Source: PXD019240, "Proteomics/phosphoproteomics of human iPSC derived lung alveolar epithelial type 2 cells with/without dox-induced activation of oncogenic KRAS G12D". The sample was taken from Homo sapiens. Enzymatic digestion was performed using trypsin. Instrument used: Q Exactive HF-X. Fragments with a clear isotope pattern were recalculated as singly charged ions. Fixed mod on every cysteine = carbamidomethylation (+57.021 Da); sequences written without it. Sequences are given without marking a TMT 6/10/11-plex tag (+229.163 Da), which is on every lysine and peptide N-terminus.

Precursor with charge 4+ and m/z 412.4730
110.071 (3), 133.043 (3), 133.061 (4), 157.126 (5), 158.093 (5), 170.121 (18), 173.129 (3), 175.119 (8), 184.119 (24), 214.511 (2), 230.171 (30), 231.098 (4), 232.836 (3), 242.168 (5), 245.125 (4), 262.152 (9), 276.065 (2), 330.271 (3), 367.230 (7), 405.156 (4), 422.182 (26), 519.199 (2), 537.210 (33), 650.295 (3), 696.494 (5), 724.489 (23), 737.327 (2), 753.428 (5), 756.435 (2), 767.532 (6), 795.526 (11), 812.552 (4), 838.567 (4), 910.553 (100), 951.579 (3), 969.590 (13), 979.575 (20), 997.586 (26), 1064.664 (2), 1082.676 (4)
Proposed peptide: HKADSLDCSR
ID confidence: 0.99
Modifications: only the fixed ones
Elemental formula: C62[13C]8H117N19[15N]2O22S
Calculated mass: 1645.8612 Da
Mass error: +1.0 ppm
Bonds covered: 9 of 9
Protein match: Ribosome biogenesis protein BMS1 homolog (BMS1, Q14692)
Organism: Homo sapiens
Observed mass: 1645.863 Da
Fragment ions: {"immonium H": 110.071, "immonium C(cam)": 133.043, "y1-NH3": 158.093, "y1": 175.119, "b1^2": 184.119, "tag ion": 230.171, "b2^3": 242.168, "y2-NH3": 245.125, "y2": 262.152, "internal DC": 276.065, "b1": 367.230, "y3-NH3": 405.156, "y3": 422.182, "y4-H2O": 519.199, "y4": 537.210, "y5": 650.295, "a2": 696.494, "b2": 724.489, "y6": 737.327, "a3": 767.532, "b3": 795.526, "b4": 910.553, "a5": 969.590, "b5-H2O": 979.575, "b5": 997.586}